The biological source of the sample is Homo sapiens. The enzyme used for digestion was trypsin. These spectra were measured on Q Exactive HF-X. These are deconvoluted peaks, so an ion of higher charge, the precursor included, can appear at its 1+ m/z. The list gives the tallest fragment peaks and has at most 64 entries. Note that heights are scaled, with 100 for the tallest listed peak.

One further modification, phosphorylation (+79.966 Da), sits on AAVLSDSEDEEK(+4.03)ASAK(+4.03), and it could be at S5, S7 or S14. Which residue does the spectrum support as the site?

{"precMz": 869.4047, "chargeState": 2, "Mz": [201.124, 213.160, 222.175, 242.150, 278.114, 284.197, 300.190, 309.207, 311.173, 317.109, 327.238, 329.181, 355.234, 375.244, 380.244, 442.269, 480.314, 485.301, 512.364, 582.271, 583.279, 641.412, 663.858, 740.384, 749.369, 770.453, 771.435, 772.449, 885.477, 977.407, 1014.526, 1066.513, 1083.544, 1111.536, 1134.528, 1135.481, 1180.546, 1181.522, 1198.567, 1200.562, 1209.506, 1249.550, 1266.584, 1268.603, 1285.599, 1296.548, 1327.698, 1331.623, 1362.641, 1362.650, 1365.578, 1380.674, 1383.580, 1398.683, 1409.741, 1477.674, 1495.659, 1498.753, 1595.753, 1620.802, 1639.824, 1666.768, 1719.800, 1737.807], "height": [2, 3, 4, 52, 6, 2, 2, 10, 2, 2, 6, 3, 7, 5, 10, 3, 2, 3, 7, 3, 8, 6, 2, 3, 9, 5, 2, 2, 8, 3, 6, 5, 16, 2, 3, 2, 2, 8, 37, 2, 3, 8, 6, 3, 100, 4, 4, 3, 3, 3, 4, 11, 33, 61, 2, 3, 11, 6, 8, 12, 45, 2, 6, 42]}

The modification must be on S7, not on S5, to fit b_5 at 442.269, y_10 at 1181.522 and y_11 at 1296.548. The site that agrees with y_3 at 309.207, y_4 at 380.244 and y_8 at 885.477 is S7 and not S14. The residue carrying it is S7: AAVLSDS(+79.97)EDEEK(+4.03)ASAK(+4.03).

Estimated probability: 99%
Assignments:
- y_12-H3PO4, 1285.60
- y_13-H3PO4, 1398.68
- b_3, 242.15
- p, 1737.81
- y_11-H3PO4, 1198.57
- y_12, 1383.58
- y_10-H3PO4, 1083.54
- y_4, 380.24
- y_3, 309.21
- y_10, 1181.52
- y_8, 885.48
- y_14, 1595.75
- b_4, 355.23
- y_5, 512.36
- a_4, 327.24
- y_9, 1014.53
- y_6, 641.41
- y_7, 770.45
- y_2, 222.18
- y_11, 1296.55
- y_12-H2O, 1365.58
- b_5, 442.27
- int(VL), 213.16
- b_13-H3PO4, 1331.62
- int(VLS), 300.19
- int(LS), 201.12
- y_15, 1666.77
- int(AVL), 284.20